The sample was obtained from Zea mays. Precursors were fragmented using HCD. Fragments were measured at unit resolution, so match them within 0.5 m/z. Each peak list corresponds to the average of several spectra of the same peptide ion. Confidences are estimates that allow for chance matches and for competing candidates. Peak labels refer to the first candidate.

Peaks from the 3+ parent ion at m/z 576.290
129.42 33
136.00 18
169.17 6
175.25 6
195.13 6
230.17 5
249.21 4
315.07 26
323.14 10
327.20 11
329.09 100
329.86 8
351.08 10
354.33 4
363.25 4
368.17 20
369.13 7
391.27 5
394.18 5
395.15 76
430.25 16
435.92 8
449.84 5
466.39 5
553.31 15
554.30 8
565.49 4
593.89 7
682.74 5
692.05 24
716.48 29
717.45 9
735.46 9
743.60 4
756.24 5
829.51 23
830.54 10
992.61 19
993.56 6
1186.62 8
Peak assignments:
136.00,imm(Y)
175.25,y1
327.20,b3-18
368.17,b7^2
449.84,b8^2
466.39,y4
553.31,y5
565.49,y9^2
593.89,y10^2
692.05,y12^2
716.48,y6
735.46,b7
756.24,y13^2
829.51,y7
830.54,y7+i
992.61,y8
1186.62,y10
Assignment: DTKPVGHYLYSSGFR
ID confidence: 0.99
Mods: none | Chemical formula: C79H115N21O23 | Calculated mass: 1725.8475 Da | Share of listed intensity explained: 37% | Bonds covered: 10 of 14 | Order not shown by the fragments: D1-T2, P4-V5, S12-F14